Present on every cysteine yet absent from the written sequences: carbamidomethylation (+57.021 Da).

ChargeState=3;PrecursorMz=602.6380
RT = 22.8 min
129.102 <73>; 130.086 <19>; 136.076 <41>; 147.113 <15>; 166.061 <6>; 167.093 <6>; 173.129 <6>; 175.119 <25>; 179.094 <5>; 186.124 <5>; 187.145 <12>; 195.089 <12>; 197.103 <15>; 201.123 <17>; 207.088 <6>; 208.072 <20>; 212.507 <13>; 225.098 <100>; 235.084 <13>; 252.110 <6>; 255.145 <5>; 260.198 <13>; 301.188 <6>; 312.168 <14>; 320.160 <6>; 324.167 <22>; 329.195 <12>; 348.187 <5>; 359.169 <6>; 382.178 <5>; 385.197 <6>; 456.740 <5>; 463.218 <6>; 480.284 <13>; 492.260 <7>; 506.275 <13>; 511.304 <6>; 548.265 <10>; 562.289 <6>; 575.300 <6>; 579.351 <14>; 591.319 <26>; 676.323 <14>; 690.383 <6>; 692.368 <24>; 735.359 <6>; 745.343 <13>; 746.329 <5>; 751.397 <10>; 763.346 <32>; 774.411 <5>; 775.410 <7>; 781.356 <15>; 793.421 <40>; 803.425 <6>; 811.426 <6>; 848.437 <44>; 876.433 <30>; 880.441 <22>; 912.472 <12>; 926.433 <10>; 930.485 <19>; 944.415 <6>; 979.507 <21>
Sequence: RNNYQSIHTTVYGPR
Confidence in the match: firm
PTMs: none
Calculated mass: 1804.8969 Da
Mass error: -2.6 ppm
Backbone bonds with an ion: 11 of 14
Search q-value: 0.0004
Observed mass: 1804.892 Da
Residues whose order the peaks leave open: R1-N3, G13-P14
Annotated peaks: 175.119 [y1] | 329.195 [y3] | 492.260 [y4] | 591.319 [y5] | 692.368 [y6] | 793.421 [y7] | 930.485 [y8] | 385.197 [b3] | 548.265 [b4] | 676.323 [b5] | 763.346 [b6] | 382.178 [b6 2+] | 876.433 [b7] | 255.145 [y2-NH3] | 312.168 [y3-NH3] | 775.410 [y7-H2O] | 912.472 [y8-H2O] | 456.740 [y8-H2O 2+] | 745.343 [b6-H2O] | 746.329 [b6-NH3] | 735.359 [a6] | 848.437 [a7] | 320.160 [int VYG] | 136.076 [imm Y]

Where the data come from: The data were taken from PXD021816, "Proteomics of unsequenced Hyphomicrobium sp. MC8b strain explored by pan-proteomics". Taxonomy: Hyphomicrobium sp. MC8b. Digest: trypsin. The measurements were made on Q Exactive HF.